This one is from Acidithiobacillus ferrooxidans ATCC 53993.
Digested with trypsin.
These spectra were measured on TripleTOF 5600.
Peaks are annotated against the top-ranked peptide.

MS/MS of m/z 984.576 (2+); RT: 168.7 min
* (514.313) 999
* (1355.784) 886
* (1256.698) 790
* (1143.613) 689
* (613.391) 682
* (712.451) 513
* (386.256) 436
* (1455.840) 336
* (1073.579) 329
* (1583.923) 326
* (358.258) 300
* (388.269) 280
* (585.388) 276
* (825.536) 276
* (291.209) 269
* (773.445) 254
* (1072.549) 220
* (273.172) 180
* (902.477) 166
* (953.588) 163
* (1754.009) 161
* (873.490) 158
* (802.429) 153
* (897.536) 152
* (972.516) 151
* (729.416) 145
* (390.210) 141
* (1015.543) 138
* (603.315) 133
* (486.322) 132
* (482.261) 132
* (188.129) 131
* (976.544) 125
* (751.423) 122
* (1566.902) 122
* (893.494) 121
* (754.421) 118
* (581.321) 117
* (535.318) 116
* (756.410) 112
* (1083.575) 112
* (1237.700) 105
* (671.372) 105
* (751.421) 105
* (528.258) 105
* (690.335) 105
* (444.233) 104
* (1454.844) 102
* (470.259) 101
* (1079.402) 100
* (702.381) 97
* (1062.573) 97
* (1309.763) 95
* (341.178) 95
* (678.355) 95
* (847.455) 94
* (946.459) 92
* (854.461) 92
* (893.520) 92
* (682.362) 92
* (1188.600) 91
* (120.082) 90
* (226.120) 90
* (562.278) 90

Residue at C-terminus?
That is arginine (R).

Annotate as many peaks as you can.
b4 at 514.313; y14 at 1355.784; y13 at 1256.698; y12 at 1143.613; b6 at 712.451; b3 at 386.256; a3 at 358.258; b7 at 825.536; b2 at 273.172; y9 at 902.477; b9 at 953.588; y4 at 390.210; y10 at 1015.543; y8-NH3 at 756.410; y15 at 1454.844; b12 at 1309.763

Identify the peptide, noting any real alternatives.
[+144.1021]-AGLQVVLAGLENGLVTGGR
Chance of being right: 99%
Competing matches: none

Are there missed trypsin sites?
No, none.

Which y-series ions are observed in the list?
y4, y9, y10, y12, y13, y14 and y15.